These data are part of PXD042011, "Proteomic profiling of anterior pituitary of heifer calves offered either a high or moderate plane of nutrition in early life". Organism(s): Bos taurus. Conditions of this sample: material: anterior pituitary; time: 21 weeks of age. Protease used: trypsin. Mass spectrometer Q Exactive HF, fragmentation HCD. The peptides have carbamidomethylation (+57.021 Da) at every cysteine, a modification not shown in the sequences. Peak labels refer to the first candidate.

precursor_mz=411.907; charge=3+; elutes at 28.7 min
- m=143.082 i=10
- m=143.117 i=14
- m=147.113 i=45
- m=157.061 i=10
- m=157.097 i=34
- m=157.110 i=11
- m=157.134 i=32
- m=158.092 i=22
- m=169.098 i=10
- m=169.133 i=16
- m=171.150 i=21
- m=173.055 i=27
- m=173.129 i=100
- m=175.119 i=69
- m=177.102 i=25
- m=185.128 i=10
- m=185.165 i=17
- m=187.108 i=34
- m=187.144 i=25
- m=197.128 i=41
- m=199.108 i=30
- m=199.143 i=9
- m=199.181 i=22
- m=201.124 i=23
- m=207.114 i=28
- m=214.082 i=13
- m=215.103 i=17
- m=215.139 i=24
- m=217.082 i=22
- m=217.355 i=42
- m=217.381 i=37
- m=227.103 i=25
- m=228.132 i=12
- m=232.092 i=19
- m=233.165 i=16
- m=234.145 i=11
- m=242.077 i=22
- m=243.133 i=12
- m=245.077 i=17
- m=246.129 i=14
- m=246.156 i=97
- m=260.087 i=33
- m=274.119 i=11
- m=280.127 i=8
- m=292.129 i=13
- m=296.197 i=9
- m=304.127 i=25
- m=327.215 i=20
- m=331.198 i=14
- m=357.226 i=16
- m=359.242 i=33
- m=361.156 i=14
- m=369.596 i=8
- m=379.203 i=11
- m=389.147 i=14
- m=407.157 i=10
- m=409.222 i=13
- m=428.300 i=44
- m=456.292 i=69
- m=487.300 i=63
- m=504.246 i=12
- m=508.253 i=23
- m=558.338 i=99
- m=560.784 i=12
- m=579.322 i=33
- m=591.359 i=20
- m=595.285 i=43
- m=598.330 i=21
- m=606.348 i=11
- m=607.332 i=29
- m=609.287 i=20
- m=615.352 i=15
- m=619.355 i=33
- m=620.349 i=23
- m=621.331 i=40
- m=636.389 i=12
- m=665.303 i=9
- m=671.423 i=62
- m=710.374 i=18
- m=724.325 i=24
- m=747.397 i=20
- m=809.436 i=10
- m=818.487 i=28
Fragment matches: y1+ +R (175.119), y2+ +A (246.156), y3+ +I (359.242), y4+ +Q (487.300), y5+ +Q (615.352), b3+ +RLS (357.226), b4+ +V (456.292), b5+ +Y (619.355), y1-NH3+ (158.092), y5-NH3+ (598.330), a4+ (428.300), a5+ (591.359)
Putative peptide: RLSVYQQIAR
Chance of being right: 99%
Runners-up: none
Modified residues: none
Theoretical neutral mass: 1232.6990 Da
Share of listed intensity explained: 24%
Bond coverage: 7 of 9
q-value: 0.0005
Measured neutral mass: 1232.699 Da
Further peaks fit a co-eluting peptide: GVDGSFLARPSK/3 at m/z 411.89, with y1+ (147.113), b2+ (157.097), y2+ (234.145), y3+ (331.198), y5+ (558.338), y6+ (671.423), y7+ (818.487)